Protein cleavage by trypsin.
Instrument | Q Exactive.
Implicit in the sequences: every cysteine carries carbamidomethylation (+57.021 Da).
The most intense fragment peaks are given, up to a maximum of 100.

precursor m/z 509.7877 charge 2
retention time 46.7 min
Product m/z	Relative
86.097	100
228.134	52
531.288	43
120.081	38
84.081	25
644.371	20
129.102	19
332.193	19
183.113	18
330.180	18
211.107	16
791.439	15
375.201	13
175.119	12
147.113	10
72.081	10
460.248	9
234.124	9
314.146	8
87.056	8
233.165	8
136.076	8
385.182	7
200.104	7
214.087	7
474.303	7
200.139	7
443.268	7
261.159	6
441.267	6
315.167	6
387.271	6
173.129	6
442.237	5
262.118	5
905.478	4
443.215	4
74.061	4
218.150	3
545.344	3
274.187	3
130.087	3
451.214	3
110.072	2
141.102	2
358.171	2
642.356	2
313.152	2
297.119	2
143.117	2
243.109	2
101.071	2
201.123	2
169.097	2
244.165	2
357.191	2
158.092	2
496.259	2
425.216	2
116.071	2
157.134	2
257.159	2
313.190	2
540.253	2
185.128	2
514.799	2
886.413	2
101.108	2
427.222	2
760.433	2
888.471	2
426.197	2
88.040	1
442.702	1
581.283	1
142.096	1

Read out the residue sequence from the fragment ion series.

Precursor: m/z 509.7877; charge: 2+; neutral mass: 1017.561 Da.

y series, read from the C-terminus, starting from water plus a proton (19.018):
y1 147.113: +128.095 = K
y2 218.150: +71.037 = A
y3 332.193: +114.043 = N
y4 460.248: +128.055 = Q
y5 531.288: +71.040 = A
y6 644.371: +113.083 = L/I
y7 791.439: +147.068 = F
y8 905.478: +114.039 = N
Step from the final y ion to the whole peptide (MH+): 113.09 = L/I

b ions read from the N-terminal end; the starting point is a proton (1.007):
b2 228.134: +227.127 = possibly A + R, or L/I + N, or Q + V (order not shown)
b3 375.201: +147.067 = F

Peptide match LNFLAQNAK; calc. mass 1017.561 Da. Caveat: nothing in these steps tells L from I.

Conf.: 0.99
Identified fragments:
m/z 147.113: y1
m/z 218.150: y2
m/z 332.193: y3
m/z 460.248: y4
m/z 531.288: y5
m/z 644.371: y6
m/z 791.439: y7
m/z 905.478: y8
m/z 228.134: b2
m/z 375.201: b3
m/z 129.102: y1-H2O
m/z 130.087: y1-NH3
m/z 201.123: y2-NH3
m/z 315.167: y3-NH3
m/z 442.237: y4-H2O
m/z 211.107: b2-NH3
m/z 357.191: b3-H2O
m/z 358.171: b3-NH3
m/z 200.139: a2
m/z 157.134: int LA-CO
m/z 185.128: int LA
m/z 200.104: int AQ
m/z 233.165: int FL-CO
m/z 234.124: int NF-CO
m/z 243.109: int QN
m/z 261.159: int FL
m/z 262.118: int NF
m/z 314.146: int AQN
m/z 385.182: int AQNA
m/z 84.081: Imm-K-NH3
m/z 86.097: Imm-L/I
m/z 87.056: Imm-N
m/z 101.071: Imm-Q
m/z 101.108: Imm-K
m/z 120.081: Imm-F